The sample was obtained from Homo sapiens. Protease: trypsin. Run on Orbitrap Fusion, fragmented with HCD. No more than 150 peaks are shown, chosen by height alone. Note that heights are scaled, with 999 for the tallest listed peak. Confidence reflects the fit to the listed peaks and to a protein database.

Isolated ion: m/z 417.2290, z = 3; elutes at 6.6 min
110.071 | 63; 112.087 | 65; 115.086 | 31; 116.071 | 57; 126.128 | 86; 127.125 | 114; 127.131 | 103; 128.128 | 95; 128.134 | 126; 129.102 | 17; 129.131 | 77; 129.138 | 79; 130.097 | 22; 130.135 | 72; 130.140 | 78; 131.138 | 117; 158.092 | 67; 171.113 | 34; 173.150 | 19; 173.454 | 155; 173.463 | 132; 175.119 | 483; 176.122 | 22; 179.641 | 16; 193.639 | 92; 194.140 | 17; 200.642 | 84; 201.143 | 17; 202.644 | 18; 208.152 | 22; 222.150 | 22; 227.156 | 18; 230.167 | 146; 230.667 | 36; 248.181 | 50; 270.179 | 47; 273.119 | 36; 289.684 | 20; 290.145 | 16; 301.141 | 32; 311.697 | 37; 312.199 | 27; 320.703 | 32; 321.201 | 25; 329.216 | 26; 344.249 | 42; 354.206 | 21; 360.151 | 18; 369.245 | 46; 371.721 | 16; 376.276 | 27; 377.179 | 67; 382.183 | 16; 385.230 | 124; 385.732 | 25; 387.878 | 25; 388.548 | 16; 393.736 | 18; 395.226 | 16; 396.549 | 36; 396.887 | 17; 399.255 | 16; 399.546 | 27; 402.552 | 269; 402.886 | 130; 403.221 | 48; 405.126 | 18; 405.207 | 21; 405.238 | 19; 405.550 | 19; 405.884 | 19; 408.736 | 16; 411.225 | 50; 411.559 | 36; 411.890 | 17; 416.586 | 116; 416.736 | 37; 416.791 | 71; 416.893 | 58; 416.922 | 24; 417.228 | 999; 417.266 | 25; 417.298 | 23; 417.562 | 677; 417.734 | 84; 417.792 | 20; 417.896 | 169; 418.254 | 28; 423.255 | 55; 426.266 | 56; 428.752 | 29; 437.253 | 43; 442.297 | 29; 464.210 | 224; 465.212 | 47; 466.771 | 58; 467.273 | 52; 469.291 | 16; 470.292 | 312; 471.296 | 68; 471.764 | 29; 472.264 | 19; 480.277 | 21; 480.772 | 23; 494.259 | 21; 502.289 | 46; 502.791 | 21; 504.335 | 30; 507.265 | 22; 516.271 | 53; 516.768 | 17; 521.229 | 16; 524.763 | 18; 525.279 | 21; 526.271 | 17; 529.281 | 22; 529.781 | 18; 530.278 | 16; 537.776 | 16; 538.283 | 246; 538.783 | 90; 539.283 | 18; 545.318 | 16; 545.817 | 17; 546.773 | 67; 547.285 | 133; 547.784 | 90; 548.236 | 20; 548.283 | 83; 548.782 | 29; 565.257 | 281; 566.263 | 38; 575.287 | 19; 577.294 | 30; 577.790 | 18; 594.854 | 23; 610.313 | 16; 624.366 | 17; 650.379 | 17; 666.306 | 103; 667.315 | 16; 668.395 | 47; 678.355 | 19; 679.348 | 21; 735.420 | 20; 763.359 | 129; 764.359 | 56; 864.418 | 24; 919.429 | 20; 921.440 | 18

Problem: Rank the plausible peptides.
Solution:
#1 (+229.16)-RTPTTSSDR, 99%

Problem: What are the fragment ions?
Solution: imm R-17 (112.087) | reporter ion (126.128) | reporter ion (127.125) | reporter ion (127.131) | reporter ion (128.128) | reporter ion (128.134) | reporter ion (129.131) | reporter ion (129.138) | reporter ion (130.135) | reporter ion (130.140) | reporter ion (131.138) | y1-17 (158.092) | y1 (175.119) | y1 13C (176.122) | b1^2 (193.639) | b1^2 13C (194.140) | y2-17 (273.119) | y2 (290.145) | y3-17 (360.151) | y3 (377.179) | y7^2 (382.183) | b5^2 (393.736) | p-18^3 (411.225) | p-18^3 13C (411.559) | p-18^3 13C2 (411.890) | p^3 (417.228) | p^3 13C (417.562) | p^3 13C2 (417.896) | b6^2 (437.253) | y4 (464.210) | y4 13C (465.212) | b2-17 (470.292) | b2-17 13C (471.296) | b7-18^2 (471.764) | b7-18^2 13C (472.264) | b7^2 (480.772) | b8-18^2 (529.281) | b8-18^2 13C (529.781) | b8-18^2 13C2 (530.278) | b8^2 (538.283) | b8^2 13C (538.783) | b8^2 13C2 (539.283) | y5-17 (548.236) | y5 (565.257) | y5 13C (566.263) | y6 (666.306) | y6 13C (667.315) | b4-17 (668.395) | y7 (763.359) | y7 13C (764.359)

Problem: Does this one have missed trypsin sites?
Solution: 1 left uncut: after R1.

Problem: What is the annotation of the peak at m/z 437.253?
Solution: Peak m/z 437.253 -> b6^2: the first 6 residues (RTPTTS), charge 2+.

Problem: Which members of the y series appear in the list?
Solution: y1, y2, y3, y4, y5, y6 and y7.

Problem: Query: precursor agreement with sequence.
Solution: Error in ppm: +2.1 (calculated m/z 417.2281).